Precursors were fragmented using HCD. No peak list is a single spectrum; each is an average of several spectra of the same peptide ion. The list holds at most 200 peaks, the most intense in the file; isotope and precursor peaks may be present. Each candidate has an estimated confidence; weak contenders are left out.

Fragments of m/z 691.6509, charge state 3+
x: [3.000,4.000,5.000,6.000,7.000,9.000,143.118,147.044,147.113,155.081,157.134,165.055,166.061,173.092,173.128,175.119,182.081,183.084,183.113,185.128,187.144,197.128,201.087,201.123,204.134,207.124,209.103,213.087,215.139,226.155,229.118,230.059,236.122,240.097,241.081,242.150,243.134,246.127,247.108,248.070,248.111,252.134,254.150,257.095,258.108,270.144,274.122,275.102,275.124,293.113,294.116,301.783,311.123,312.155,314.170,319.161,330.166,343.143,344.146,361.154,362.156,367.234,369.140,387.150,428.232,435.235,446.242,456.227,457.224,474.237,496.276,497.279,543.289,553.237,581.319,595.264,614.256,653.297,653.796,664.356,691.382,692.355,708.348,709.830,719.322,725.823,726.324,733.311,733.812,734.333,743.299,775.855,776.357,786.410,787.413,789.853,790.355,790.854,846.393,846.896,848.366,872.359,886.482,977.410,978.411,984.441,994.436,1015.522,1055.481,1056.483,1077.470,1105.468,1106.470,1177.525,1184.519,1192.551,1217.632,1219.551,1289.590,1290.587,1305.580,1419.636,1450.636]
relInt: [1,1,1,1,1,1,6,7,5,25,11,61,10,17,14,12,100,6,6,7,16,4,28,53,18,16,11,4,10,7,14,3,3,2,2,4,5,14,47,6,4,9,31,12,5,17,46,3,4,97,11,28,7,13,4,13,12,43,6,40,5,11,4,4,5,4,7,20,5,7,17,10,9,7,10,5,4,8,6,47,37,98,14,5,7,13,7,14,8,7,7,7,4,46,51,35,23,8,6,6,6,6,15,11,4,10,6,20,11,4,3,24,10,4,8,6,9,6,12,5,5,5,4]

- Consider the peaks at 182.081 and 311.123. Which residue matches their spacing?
  The peaks are 129.042 apart, matching glutamate (E) with residue mass 129.043.

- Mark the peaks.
  y1: 182.08
y1 isotope: 183.08
a2: 246.13
b2: 274.12
b2 isotope: 275.12
y2-H2O: 293.11
y2-H2O isotope: 294.12
y2: 311.12
int. LAE: 314.17
b3-H2O: 343.14
b3-H2O isotope: 344.15
b3: 361.15
b3 isotope: 362.16
int. EEQ-H2O: 369.14
int. EEQ: 387.15
int. SIPH: 435.24
a4: 446.24
b4-H2O: 456.23
b4-H2O isotope: 457.22
b4: 474.24
int. PSYHE: 614.26
b6: 708.35
int. PHPSYH: 719.32
b12²⁺: 725.82
b12²⁺ isotope: 726.32
y6-H2O: 734.33
int. PSYHEE: 743.30
b13²⁺: 789.85
b13²⁺ isotope: 790.36
b13²⁺ 2nd isotope: 790.85
b14²⁺: 846.39
b14²⁺ isotope: 846.90
b10: 1192.55
b12: 1450.64

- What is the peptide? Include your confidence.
  IC[Carbamidomethyl]SIPHPSYHEEQLAEY
Posterior probability: 0.99

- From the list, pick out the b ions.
  b2, b3, b4, b6, b10, b12, b13 and b14.

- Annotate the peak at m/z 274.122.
  m/z 274.122 is due to b2, that is, the first 2 residues (IC), charge 1+.

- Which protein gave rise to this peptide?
  Cytosol non-specific dipeptidase (pepD, P15288), residues 19 to 35.